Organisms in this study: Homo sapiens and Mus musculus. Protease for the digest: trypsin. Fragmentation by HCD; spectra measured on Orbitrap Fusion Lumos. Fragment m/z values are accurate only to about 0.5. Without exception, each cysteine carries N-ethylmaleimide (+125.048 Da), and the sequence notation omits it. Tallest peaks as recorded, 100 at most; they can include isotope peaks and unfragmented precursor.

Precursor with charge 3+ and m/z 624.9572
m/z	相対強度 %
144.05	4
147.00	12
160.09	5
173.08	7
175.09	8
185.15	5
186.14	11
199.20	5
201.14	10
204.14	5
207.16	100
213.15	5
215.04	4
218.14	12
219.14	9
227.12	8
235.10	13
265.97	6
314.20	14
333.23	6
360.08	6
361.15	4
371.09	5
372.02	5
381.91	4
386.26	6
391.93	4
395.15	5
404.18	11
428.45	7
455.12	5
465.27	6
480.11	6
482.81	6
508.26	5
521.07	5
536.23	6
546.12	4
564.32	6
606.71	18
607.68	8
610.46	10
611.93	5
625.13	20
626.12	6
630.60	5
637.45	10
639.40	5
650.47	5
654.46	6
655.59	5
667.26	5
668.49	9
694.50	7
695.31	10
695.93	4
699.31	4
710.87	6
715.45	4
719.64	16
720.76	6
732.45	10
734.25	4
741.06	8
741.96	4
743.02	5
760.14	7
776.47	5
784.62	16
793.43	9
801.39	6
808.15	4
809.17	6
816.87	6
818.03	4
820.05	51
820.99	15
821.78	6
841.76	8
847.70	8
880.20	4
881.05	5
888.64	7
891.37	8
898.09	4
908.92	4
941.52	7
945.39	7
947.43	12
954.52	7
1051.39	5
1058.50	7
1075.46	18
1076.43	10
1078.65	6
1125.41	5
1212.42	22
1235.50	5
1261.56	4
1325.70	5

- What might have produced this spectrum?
  SFAELLHQCWEADAK
Assignment confidence: 99%

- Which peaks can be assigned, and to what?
  a2: 207.16
y13(2+): 820.05
y9: 1212.42
y8: 1075.46
y9(2+): 606.71
y11(2+): 719.64
y12(2+): 784.62
b2: 235.10
y2: 218.14
y1: 147.00
y7: 947.43
y4: 404.18
y2-17: 201.14
y8+i: 1076.43
y3: 333.23
y10: 1325.70